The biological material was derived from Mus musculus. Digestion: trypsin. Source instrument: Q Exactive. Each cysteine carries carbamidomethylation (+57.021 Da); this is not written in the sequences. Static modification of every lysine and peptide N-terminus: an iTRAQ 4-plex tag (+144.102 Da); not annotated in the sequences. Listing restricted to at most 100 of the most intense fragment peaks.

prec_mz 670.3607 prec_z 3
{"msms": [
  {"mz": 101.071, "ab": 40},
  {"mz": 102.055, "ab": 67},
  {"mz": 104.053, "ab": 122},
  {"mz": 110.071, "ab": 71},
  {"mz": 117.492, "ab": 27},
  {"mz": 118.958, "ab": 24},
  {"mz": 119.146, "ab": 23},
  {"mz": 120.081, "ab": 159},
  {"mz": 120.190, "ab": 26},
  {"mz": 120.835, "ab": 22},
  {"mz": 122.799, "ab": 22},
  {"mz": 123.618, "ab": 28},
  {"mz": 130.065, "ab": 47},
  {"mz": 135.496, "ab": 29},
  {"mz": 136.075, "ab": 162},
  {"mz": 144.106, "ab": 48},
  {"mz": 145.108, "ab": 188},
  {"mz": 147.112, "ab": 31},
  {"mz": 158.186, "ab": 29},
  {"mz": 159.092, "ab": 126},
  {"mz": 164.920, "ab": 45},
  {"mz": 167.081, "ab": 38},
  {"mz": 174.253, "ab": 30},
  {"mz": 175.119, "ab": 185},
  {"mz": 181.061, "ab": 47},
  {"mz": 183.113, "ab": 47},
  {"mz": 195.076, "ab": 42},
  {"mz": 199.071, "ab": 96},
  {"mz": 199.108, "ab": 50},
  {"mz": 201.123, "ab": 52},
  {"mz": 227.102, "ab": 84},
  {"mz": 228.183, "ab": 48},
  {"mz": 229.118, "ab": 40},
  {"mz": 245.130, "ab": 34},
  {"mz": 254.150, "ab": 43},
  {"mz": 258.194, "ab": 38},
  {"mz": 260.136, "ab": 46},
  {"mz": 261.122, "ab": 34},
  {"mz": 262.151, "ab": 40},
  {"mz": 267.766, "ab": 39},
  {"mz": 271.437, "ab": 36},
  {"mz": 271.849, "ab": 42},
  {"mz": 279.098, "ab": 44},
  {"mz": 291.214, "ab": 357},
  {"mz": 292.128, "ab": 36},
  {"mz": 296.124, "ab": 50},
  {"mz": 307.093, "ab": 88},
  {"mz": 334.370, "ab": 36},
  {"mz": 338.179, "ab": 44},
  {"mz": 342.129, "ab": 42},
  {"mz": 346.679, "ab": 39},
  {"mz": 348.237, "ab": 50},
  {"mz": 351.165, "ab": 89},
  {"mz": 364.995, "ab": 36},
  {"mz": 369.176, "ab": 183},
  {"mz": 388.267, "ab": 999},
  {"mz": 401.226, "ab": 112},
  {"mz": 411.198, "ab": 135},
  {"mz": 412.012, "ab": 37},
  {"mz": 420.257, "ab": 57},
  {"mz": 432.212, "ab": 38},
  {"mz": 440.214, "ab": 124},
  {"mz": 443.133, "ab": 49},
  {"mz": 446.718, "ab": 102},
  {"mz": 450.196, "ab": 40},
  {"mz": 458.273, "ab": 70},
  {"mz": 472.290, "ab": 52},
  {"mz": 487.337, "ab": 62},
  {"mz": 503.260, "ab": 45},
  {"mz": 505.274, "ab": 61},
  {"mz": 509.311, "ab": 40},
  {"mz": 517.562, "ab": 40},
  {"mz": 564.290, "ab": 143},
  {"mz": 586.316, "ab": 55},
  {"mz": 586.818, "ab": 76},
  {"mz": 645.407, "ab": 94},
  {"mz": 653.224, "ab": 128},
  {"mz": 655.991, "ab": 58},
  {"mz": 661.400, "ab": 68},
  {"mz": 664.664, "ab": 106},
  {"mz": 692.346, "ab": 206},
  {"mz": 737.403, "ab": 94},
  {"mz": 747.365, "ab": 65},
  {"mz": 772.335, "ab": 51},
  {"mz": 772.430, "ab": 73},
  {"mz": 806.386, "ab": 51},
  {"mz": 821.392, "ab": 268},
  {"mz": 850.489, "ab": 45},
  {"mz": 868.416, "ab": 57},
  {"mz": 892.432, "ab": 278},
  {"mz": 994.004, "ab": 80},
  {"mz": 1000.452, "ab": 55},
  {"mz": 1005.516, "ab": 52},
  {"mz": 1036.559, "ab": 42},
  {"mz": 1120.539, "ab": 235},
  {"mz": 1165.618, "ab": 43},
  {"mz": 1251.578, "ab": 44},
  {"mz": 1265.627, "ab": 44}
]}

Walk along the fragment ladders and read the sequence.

Precursor record: m/z 670.3607 | charge 3+ | neutral mass 2008.060 Da.

The y ions, taken from the C-terminus, build up from water plus a proton (19.018):
y1 291.214: +272.196 = K(+144.10)
y2 388.267: +97.053 = P
y3 487.337: +99.070 = V
y5 645.407: +158.070 = perhaps A + S, or G + T (order unknown)
From: last y ion; to: whole peptide (MH+); difference: 1363.66 = a gap, not read here

Start at 1.007 (a proton) and follow the b series from the N-terminus:
b2 401.226: +400.219 = tentatively Q + Q, after taking off the terminal +144.10
b3 564.290: +163.064 = Y
b4 692.346: +128.056 = Q
b5 821.392: +129.046 = E
b6 892.432: +71.040 = A
b7 1005.516: +113.084 = L/I
b8 1120.539: +115.023 = D
b9 1251.578: +131.039 = M

The complement of y 645.407 lies 113.09 from b 1251.578: L/I

That gives (400.219 Da)YQEALDML(158.070 Da)VPK; these steps do not settle the rest. L = Leu or Ile.

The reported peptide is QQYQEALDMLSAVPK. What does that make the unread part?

Gap 400.219 -> [iTRAQ4plex]-QQ (400.219)
Gap 158.070 -> SA (158.069)
Peptide mass: 2008.054 Da (calculated).

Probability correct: 0.99
Fragment matches: 291.214 = y1, 388.267 = y2, 487.337 = y3, 645.407 = y5, 401.226 = b2, 564.290 = b3, 692.346 = b4, 821.392 = b5, 892.432 = b6, 1005.516 = b7, 1120.539 = b8, 1251.578 = b9, 101.071 = Q immonium, 102.055 = E immonium, 104.053 = M immonium, 136.075 = Y immonium, 145.108 = tag ion